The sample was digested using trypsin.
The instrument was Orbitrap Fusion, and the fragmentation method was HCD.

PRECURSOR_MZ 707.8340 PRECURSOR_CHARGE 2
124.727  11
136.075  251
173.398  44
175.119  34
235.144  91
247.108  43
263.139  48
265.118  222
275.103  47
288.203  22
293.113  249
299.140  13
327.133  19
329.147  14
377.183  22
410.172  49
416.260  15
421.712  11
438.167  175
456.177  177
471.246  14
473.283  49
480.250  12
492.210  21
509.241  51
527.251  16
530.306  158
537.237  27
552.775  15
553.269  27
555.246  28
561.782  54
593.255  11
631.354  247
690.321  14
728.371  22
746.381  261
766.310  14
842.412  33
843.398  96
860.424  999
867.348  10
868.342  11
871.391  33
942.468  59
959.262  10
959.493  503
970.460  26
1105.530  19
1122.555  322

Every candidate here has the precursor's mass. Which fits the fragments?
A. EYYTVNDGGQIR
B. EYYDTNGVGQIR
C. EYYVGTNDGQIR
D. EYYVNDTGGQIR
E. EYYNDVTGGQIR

Select D (EYYVNDTGGQIR).

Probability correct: 99%
What each peak is: 175.119 y1 | 288.203 y2 | 416.260 y3 | 473.283 y4 | 530.306 y5 | 631.354 y6 | 746.381 y7 | 860.424 y8 | 959.493 y9 | 480.250 y9^2 | 1122.555 y10 | 561.782 y10^2 | 293.113 b2 | 456.177 b3 | 555.246 b4 | 728.371 y7-H2O | 842.412 y8-H2O | 843.398 y8-NH3 | 421.712 y8-H2O^2 | 942.468 y9-NH3 | 471.246 y9-H2O^2 | 1105.530 y10-NH3 | 552.775 y10-H2O^2 | 553.269 y10-NH3^2 | 275.103 b2-H2O | 438.167 b3-H2O | 537.237 b4-H2O | 766.310 b6-H2O | 867.348 b7-H2O | 868.342 b7-NH3 | 265.118 a2 | 527.251 a4 | 235.144 YV-CO internal | 263.139 YV internal | 299.140 YY-CO internal | 327.133 YY internal | 329.147 VND internal | 377.183 YVN internal | 492.210 YVND internal | 136.075 imm Y